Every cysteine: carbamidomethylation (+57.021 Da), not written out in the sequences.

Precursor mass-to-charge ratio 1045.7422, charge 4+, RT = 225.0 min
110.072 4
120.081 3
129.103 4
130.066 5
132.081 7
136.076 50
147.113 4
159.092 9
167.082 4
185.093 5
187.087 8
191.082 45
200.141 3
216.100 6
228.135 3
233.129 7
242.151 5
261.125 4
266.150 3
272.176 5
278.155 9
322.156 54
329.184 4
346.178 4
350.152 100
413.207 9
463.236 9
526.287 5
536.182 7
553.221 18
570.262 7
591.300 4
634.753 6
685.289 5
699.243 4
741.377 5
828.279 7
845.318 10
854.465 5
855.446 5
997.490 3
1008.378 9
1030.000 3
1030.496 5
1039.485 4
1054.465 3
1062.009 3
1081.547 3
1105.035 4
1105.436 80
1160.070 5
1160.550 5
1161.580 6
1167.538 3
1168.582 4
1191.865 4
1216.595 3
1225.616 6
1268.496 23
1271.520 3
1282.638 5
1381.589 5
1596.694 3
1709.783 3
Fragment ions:
ion	m/z
y1 +K	147.11
y2 +M	278.16
y4 +YE	570.26
y5 +D	685.29
y6 +C	845.32
y7 +Y	1008.38
y8 +P	1105.44
y8 2+	553.22
y9 +Y	1268.50
y9 2+	634.75
y10 +L	1381.59
y12 +TN	1596.69
y13 +L	1709.78
b2 +YW	350.15
b3 +I	463.24
b4 +Q	591.30
b18 2+	1030.00
y1-H2O	129.10
y2-NH3	261.13
a2	322.16
internal PS-H2O	167.08
internal PS	185.09
internal NL-CO	200.14
internal TN	216.10
internal NL	228.14
internal IQ	242.15
internal LTN	329.18
internal PSVE	413.21
internal PSVEL	526.29
internal PYCD	536.18
internal PYCDY	699.24
immonium H	110.07
immonium Y	136.08
immonium W	159.09
b18 2+ isotope	1030.50
Proposed sequence: YWIQGDSESEAHLLDSKVPSVELTNLYPYCDYEMK
Probability: 0.90
Chemical formula: C187H275N43O62S2 | Bond coverage: 15 of 34 | Source protein: Integrin beta-4 (ITGB4, P16144) | Residues: 1161-1195 | Taxon: Homo sapiens

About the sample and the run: Biological source: Homo sapiens. Recorded for this sample: material: cell line; strain: OVCA433. Proteolysis: trypsin. Dissociation method: HCD.